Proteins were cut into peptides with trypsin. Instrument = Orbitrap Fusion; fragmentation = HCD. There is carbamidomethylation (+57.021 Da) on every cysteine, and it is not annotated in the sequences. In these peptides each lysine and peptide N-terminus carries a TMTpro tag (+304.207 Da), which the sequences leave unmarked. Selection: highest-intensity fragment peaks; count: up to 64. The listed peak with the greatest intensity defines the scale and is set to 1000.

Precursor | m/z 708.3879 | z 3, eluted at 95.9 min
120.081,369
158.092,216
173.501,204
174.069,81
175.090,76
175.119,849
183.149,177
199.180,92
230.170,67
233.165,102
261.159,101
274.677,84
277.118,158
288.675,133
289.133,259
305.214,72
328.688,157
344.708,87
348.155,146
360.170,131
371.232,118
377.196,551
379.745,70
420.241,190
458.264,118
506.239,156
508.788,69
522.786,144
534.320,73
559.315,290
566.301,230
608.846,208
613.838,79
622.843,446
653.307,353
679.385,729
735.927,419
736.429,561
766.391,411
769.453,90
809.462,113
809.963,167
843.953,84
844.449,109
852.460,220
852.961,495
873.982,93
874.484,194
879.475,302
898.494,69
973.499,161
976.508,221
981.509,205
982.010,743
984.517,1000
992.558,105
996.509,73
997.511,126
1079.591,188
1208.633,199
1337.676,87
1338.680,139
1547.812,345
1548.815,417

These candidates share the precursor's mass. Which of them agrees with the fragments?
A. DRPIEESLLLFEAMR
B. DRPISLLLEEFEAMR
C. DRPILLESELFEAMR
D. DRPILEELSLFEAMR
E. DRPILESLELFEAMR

A; DRPIEESLLLFEAMR.

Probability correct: 0.99
Fragment assignments: [(120.08, "immonium F"), (158.09, "y1-NH3"), (175.12, "y1"), (233.17, "int LF-CO"), (261.16, "int LF"), (277.12, "int FE"), (288.68, "b2^2"), (289.13, "y2-NH3"), (305.21, "intact tag"), (328.69, "b3-NH3^2"), (348.16, "int FEA"), (360.17, "y3-NH3"), (377.20, "y3"), (420.24, "b1"), (458.26, "b5^2"), (506.24, "y4"), (522.79, "b6^2"), (559.32, "b2-NH3"), (566.30, "b7^2"), (613.84, "b8-H2O^2"), (622.84, "b8^2"), (653.31, "y5"), (679.39, "b9^2"), (735.93, "b10^2"), (736.43, "b10^2 13C"), (766.39, "y6"), (769.45, "b4-NH3"), (809.46, "b11^2"), (809.96, "b11^2 13C"), (843.95, "y14-NH3^2"), (844.45, "y14-NH3^2 13C"), (852.46, "y14^2"), (873.98, "b12^2"), (874.48, "b12^2 13C"), (879.48, "y7"), (898.49, "b5-NH3"), (992.56, "y8"), (1079.59, "y9"), (1208.63, "y10"), (1337.68, "y11"), (1338.68, "y11 13C"), (1547.81, "y13"), (1548.82, "y13 13C")]